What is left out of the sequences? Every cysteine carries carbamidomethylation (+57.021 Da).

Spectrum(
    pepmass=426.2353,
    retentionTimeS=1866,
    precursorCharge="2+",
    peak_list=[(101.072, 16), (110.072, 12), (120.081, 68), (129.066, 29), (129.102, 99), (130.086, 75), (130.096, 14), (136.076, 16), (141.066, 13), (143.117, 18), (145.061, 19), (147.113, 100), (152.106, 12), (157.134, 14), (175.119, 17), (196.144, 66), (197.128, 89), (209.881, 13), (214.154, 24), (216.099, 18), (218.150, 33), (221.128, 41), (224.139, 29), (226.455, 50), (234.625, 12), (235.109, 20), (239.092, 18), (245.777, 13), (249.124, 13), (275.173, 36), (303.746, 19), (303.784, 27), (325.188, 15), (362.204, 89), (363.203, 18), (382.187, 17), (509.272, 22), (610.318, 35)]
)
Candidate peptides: {"QLTFSGAK": 0.99}
Formula: C38H62N10O12; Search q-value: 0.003; Protein's organism: Drosophila melanogaster
Explained peaks:
147.113 → y1
129.102 → y1-H2O
362.204 → y4
130.086 → y1-NH3
120.081 → Imm-F
221.128 → internal TF-CO
275.173 → y3
610.318 → y6
218.150 → y2
129.066 → internal GA
224.139 → b2-H2O
214.154 → a2
509.272 → y5
235.109 → internal FS
145.061 → internal SG
216.099 → internal SGA
101.072 → a1
325.188 → b3-H2O
249.124 → internal TF

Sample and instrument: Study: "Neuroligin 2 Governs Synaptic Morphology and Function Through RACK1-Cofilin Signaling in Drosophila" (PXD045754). Origin (species): Drosophila melanogaster. Recorded for this sample: extract: affinity pull-down. Proteins were subjected to digestion with trypsin. The spectra come from Q Exactive, and fragmentation was by HCD.